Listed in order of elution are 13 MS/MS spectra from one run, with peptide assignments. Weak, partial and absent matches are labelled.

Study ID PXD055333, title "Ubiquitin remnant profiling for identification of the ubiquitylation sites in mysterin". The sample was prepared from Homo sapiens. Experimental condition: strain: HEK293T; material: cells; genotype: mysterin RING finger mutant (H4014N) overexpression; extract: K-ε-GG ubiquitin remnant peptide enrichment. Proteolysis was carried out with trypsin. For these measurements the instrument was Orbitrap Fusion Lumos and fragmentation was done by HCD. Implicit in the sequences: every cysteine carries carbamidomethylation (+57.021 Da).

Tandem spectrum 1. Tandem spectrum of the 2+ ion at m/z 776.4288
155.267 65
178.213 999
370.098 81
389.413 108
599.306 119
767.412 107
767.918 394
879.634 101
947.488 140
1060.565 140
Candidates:
1. QLLHLAEEK[+114.0429]QTK (favoured, 80%)
2. QLLHLAEEKQTK[+114.0429] (outside chance, 5%)
Matched peaks for the first candidate:
155.267 65 ?
178.213 999 ?
370.098 81 ?
389.413 108 ?
599.306 119 y(9)^2
767.412 107 parent-H2O^2
767.918 394 parent-NH3^2
879.634 101 ?
947.488 140 y(7)
1060.565 140 y(8)

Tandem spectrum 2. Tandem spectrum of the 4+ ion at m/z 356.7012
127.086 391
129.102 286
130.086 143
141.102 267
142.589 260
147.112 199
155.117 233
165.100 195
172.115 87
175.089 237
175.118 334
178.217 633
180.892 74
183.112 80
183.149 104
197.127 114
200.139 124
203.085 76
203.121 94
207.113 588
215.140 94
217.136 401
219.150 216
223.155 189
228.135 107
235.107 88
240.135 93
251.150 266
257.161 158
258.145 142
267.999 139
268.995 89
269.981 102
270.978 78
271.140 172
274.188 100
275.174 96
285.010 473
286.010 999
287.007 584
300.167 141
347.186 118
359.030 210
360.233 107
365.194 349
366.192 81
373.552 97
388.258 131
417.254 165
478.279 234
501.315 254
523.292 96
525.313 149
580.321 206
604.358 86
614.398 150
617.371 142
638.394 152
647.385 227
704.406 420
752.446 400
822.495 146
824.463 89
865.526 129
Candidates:
1. NK[+114.0429]AMINLHIQK (probable, 90%)
Precursor error: -0.6 ppm | Bond coverage: 7 of 10
Matched peaks:
127.086 391 ?
129.102 286 y(1)-H2O
130.086 143 y(1)-NH3
141.102 267 ?
142.589 260 ?
147.112 199 y(1)
155.117 233 ?
165.100 195 ?
172.115 87 ?
175.089 237 ?
175.118 334 ?
178.217 633 ?
180.892 74 ?
183.112 80 ?
183.149 104 ?
197.127 114 ?
200.139 124 ?
203.085 76 ?
203.121 94 ?
207.113 588 ?
215.140 94 ?
217.136 401 ?
219.150 216 ?
223.155 189 ?
228.135 107 ?
235.107 88 ?
240.135 93 ?
251.150 266 ?
257.161 158 y(2)-H2O
258.145 142 y(2)-NH3
267.999 139 ?
268.995 89 ?
269.981 102 ?
270.978 78 ?
271.140 172 ?
274.188 100 ?
275.174 96 y(2)
285.010 473 ?
286.010 999 ?
287.007 584 ?
300.167 141 ?
347.186 118 ?
359.030 210 ?
360.233 107 ?
365.194 349 ?
366.192 81 ?
373.552 97 ?
388.258 131 y(3)
417.254 165 ?
478.279 234 ?
501.315 254 ?
523.292 96 ?
525.313 149 y(4)
580.321 206 ?
604.358 86 ?
614.398 150 ?
617.371 142 ?
638.394 152 y(5)
647.385 227 ?
704.406 420 ?
752.446 400 y(6)
822.495 146 ?
824.463 89 ?
865.526 129 y(7)

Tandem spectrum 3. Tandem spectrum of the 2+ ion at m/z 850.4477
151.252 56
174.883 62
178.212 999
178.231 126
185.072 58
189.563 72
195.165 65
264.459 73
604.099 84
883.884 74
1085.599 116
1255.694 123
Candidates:
1. DSK[+114.0429]GLHNVVYGIQR (uncertain, 60%)
2. something unlisted (uncertain, 40%)
Matched peaks:
151.252 56 ?
174.883 62 ?
178.212 999 ?
178.231 126 ?
185.072 58 ?
189.563 72 ?
195.165 65 ?
264.459 73 ?
604.099 84 ?
883.884 74 ?
1085.599 116 y(9)
1255.694 123 y(11)

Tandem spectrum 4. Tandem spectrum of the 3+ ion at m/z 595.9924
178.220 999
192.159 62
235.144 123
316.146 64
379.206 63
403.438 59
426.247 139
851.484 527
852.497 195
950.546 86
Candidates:
1. VYNASSTIVPSLK[+114.0429]HR (uncertain, 60%)
2. something unlisted (uncertain, 40%)
Matched peaks:
178.220 999 ?
192.159 62 ?
235.144 123 a(2)
316.146 64 ?
379.206 63 ?
403.438 59 ?
426.247 139 y(6)^2
851.484 527 y(6)
852.497 195 ?
950.546 86 y(7)

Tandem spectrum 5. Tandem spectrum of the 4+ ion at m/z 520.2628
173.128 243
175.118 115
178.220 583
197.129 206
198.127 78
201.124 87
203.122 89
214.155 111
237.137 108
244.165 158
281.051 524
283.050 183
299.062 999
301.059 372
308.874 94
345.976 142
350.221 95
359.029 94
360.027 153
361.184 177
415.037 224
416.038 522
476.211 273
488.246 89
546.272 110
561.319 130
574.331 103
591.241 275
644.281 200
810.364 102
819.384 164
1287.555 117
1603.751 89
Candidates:
1. QLSILVHPDK[+114.0429]NQDDADR (probable, 90%)
Precursor error: +1.6 ppm | Bond coverage: 6 of 16
Matched peaks:
173.128 243 ?
175.118 115 y(1)
178.220 583 ?
197.129 206 ?
198.127 78 ?
201.124 87 ?
203.122 89 ?
214.155 111 a(2)
237.137 108 ?
244.165 158 ?
281.051 524 ?
283.050 183 ?
299.062 999 ?
301.059 372 ?
308.874 94 ?
345.976 142 ?
350.221 95 ?
359.029 94 ?
360.027 153 ?
361.184 177 y(3)
415.037 224 ?
416.038 522 ?
476.211 273 y(4)
488.246 89 y(16)^4
546.272 110 ?
561.319 130 ?
574.331 103 ?
591.241 275 y(5)
644.281 200 y(10)^2
810.364 102 ?
819.384 164 ?
1287.555 117 y(10)
1603.751 89 ?

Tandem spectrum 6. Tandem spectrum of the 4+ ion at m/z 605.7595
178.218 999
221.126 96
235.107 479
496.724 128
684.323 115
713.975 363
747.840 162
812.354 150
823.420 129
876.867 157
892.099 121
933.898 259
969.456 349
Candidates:
1. DFQYNEEEMK[+114.0429]ADKEEMNR (favoured, 80%)
2. DFQYNEEEMKADK[+114.0429]EEMNR (outside chance, 10%)
Matched peaks for the first candidate:
178.218 999 ?
221.126 96 ?
235.107 479 a(2)
496.724 128 y(8)^2
684.323 115 ?
713.975 363 ?
747.840 162 y(11)^2
812.354 150 y(12)^2
823.420 129 ?
876.867 157 y(13)^2
892.099 121 ?
933.898 259 y(14)^2
969.456 349 ?

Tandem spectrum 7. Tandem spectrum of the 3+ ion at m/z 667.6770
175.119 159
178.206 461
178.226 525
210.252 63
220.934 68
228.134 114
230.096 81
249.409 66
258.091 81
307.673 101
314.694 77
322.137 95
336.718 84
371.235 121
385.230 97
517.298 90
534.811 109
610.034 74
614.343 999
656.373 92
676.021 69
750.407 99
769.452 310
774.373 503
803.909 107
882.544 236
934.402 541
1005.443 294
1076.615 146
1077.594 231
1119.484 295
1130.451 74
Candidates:
1. K[+114.0429]GDKILLNACCPGWVR (uncertain, 55%)
2. KGDK[+114.0429]ILLNACCPGWVR (uncertain, 40%)
Matched peaks for the first candidate:
175.119 159 y(1)
178.206 461 ?
178.226 525 ?
210.252 63 ?
220.934 68 ?
228.134 114 int(LN)
230.096 81 int(CP-CO)
249.409 66 ?
258.091 81 int(CP)
307.673 101 y(5)^2
314.694 77 ?
322.137 95 ?
336.718 84 ?
371.235 121 ?
385.230 97 b(6)^2
517.298 90 ?
534.811 109 ?
610.034 74 ?
614.343 999 y(5)
656.373 92 b(5)
676.021 69 ?
750.407 99 ?
769.452 310 b(6)
774.373 503 y(6)
803.909 107 ?
882.544 236 b(7)
934.402 541 y(7)
1005.443 294 y(8)
1076.615 146 ?
1077.594 231 ?
1119.484 295 y(9)
1130.451 74 ?

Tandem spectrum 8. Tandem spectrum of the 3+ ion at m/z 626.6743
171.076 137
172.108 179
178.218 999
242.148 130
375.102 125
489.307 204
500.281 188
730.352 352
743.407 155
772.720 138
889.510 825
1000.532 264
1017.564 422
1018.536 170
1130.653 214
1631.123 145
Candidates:
1. QAFSTAAALQSAK[+114.0429]TQIK (probable, 90%)
Precursor error: +0.2 ppm | Bond coverage: 4 of 16
Matched peaks:
171.076 137 ?
172.108 179 a(2)
178.218 999 ?
242.148 130 int(LQ)
375.102 125 ?
489.307 204 y(4)
500.281 188 y(8)-H2O^2
730.352 352 b(8)-H2O
743.407 155 ?
772.720 138 ?
889.510 825 y(7)
1000.532 264 y(8)-NH3
1017.564 422 y(8)
1018.536 170 ?
1130.653 214 y(9)
1631.123 145 ?

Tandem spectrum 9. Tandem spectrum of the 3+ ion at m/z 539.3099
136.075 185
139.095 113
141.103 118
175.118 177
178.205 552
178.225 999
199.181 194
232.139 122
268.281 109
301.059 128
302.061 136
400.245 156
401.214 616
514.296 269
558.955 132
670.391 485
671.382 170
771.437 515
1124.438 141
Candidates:
1. QFLK[+114.0429]TLTGVLPER (probable, 90%)
Precursor error: -0.9 ppm | Bond coverage: 5 of 12
Matched peaks:
136.075 185 ?
139.095 113 ?
141.103 118 ?
175.118 177 y(1)
178.205 552 ?
178.225 999 ?
199.181 194 ?
232.139 122 ?
268.281 109 ?
301.059 128 ?
302.061 136 ?
400.245 156 ?
401.214 616 y(3)
514.296 269 y(4)
558.955 132 ?
670.391 485 y(6)
671.382 170 ?
771.437 515 y(7)
1124.438 141 ?

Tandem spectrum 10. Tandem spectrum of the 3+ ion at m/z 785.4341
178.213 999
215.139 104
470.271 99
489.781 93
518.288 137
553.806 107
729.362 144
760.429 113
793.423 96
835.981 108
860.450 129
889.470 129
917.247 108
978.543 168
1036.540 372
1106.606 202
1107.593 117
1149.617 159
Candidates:
1. TLVAHYPPVQVLFEK[+114.0429]GNLSK (probable, 90%)
Precursor error: +0.4 ppm | Bond coverage: 8 of 19
Matched peaks:
178.213 999 ?
215.139 104 b(2)
470.271 99 ?
489.781 93 b(9)^2
518.288 137 y(5)
553.806 107 b(10)^2
729.362 144 ?
760.429 113 y(6)
793.423 96 ?
835.981 108 ?
860.450 129 ?
889.470 129 y(7)
917.247 108 ?
978.543 168 b(9)
1036.540 372 y(8)
1106.606 202 b(10)
1107.593 117 ?
1149.617 159 y(9)

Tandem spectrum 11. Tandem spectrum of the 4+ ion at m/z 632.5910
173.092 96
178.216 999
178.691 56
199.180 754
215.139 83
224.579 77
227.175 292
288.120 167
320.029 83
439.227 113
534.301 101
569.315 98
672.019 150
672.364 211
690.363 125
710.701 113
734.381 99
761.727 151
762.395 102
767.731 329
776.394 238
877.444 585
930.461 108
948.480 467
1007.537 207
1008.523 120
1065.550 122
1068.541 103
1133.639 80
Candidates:
1. IITADPK[+114.0429]KELENLATSLEHYK (uncertain, 60%)
2. IITADPKK[+114.0429]ELENLATSLEHYK (outside chance, 30%)
Matched peaks for the first candidate:
173.092 96 int(TA)
178.216 999 ?
178.691 56 ?
199.180 754 a(2)
215.139 83 int(IT)
224.579 77 ?
227.175 292 b(2)
288.120 167 int(TAD)
320.029 83 ?
439.227 113 y(7)^2
534.301 101 ?
569.315 98 ?
672.019 150 ?
672.364 211 ?
690.363 125 ?
710.701 113 ?
734.381 99 ?
761.727 151 ?
762.395 102 ?
767.731 329 y(19)^3
776.394 238 y(6)
877.444 585 y(7)
930.461 108 ?
948.480 467 y(8)
1007.537 207 y(16)^2
1008.523 120 ?
1065.550 122 ?
1068.541 103 ?
1133.639 80 ?

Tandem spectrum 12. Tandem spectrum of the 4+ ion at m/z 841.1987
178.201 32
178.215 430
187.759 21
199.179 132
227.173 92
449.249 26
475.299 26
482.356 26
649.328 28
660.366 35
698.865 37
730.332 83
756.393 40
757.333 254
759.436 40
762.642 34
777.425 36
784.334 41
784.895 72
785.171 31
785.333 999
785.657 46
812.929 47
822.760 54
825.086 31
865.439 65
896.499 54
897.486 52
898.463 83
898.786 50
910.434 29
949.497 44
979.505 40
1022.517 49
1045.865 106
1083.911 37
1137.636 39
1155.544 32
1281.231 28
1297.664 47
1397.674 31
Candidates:
1. LIAEK[+114.0429]VQAERPDTMLGVVCGALHVADVSLR (probable, 90%)
Precursor error: +0.3 ppm | Bond coverage: 10 of 29
Matched peaks:
178.201 32 ?
178.215 430 ?
187.759 21 ?
199.179 132 a(2)
227.173 92 b(2)
449.249 26 ?
475.299 26 ?
482.356 26 ?
649.328 28 y(12)^2
660.366 35 y(6)
698.865 37 y(13)^2
730.332 83 ?
756.393 40 ?
757.333 254 ?
759.436 40 y(7)
762.642 34 ?
777.425 36 ?
784.334 41 ?
784.895 72 ?
785.171 31 ?
785.333 999 ?
785.657 46 ?
812.929 47 ?
822.760 54 b(22)^3
825.086 31 ?
865.439 65 y(24)^3
896.499 54 y(8)
897.486 52 ?
898.463 83 y(25)^3
898.786 50 ?
910.434 29 ?
949.497 44 y(18)^2
979.505 40 ?
1022.517 49 ?
1045.865 106 y(28)^3
1083.911 37 ?
1137.636 39 y(11)
1155.544 32 ?
1281.231 28 ?
1297.664 47 y(12)
1397.674 31 ?

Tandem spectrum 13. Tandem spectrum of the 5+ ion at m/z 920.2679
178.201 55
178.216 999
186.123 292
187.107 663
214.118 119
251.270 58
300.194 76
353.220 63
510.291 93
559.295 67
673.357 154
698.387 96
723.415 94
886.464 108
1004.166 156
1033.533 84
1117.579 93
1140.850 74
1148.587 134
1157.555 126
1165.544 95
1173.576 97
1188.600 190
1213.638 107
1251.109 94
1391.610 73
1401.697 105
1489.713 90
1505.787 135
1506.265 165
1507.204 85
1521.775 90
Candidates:
1. NVPEIAVYPAFEAPPQYVLPTYEMAVKMPEK[+114.0429]EPPPPYLPA (uncertain, 50%)
2. NVPEIAVYPAFEAPPQYVLPTYEMAVK[+114.0429]MPEKEPPPPYLPA (outside chance, 10%)
3. something unlisted (uncertain, 40%)
Matched peaks for the first candidate:
178.201 55 ?
178.216 999 ?
186.123 292 a(2)
187.107 663 y(2)
214.118 119 b(2)
251.270 58 ?
300.194 76 y(3)
353.220 63 ?
510.291 93 int(PEIAV)
559.295 67 ?
673.357 154 int(PEIAVY)
698.387 96 int(PPQYVL)
723.415 94 b(7)
886.464 108 b(8)
1004.166 156 ?
1033.533 84 ?
1117.579 93 ?
1140.850 74 ?
1148.587 134 ?
1157.555 126 ?
1165.544 95 ?
1173.576 97 ?
1188.600 190 ?
1213.638 107 ?
1251.109 94 ?
1391.610 73 ?
1401.697 105 b(13)
1489.713 90 ?
1505.787 135 ?
1506.265 165 ?
1507.204 85 ?
1521.775 90 ?